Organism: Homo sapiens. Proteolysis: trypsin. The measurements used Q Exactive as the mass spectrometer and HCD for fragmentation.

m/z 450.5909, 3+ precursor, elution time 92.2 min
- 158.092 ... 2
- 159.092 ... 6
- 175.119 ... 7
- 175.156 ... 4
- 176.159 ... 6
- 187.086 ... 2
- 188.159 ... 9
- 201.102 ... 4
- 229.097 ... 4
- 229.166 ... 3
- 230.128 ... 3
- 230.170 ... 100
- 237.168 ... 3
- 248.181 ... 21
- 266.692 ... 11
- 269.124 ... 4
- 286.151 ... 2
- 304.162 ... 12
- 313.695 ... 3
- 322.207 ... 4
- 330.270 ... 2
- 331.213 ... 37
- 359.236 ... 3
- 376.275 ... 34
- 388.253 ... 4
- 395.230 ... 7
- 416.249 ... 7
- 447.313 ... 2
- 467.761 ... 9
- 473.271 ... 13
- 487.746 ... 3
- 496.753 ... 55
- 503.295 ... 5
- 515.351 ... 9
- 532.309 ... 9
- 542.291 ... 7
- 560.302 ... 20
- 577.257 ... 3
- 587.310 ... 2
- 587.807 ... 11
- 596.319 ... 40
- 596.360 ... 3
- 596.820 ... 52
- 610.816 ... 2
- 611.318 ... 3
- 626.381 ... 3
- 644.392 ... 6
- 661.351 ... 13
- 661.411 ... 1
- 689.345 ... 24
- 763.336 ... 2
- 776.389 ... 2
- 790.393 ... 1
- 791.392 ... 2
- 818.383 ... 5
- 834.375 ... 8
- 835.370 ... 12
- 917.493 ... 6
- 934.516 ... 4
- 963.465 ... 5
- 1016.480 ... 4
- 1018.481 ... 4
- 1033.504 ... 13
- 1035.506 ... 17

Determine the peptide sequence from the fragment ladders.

The neutral mass calculated from the precursor m/z 450.5909 and charge 3+ is 1348.751 Da.

Starting from a proton (1.007), the b series reads from the N-terminus:
b1 416.249: +415.242 = W with the terminal +229.16
b2 473.271: +57.022 = G
b3 560.302: +87.031 = S
b4 689.345: +129.043 = E
b5 818.383: +129.038 = E
Subtract the last b ion from the whole peptide (MH+, less water): 513.36 = perhaps K(+229.16) + R (order unknown)

These singly charged ions give only part of the sequence: (tmt)-WGSEE{513.36}.

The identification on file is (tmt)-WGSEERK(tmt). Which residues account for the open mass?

513.36 = RK(tmt) (calculated 513.359)
Calculated mass 1348.750 Da; observed 1348.751 Da.

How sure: very strong, 99%
Peak identities: y1+ 376.28; y2++ 266.69; y3++ 331.21; y6+ 934.52; y6++ 467.76; b1+ 416.25; b2+ 473.27; b3+ 560.30; b4+ 689.35; b5+ 818.38; b6++ 487.75; y2-NH3+ 515.35; y3-NH3+ 644.39; y3-H2O++ 322.21; y6-NH3+ 917.49; b3-H2O+ 542.29; a1+ 388.25; a3+ 532.31; a4+ 661.35; a5+ 790.39; imm. W 159.09; tag ion 230.17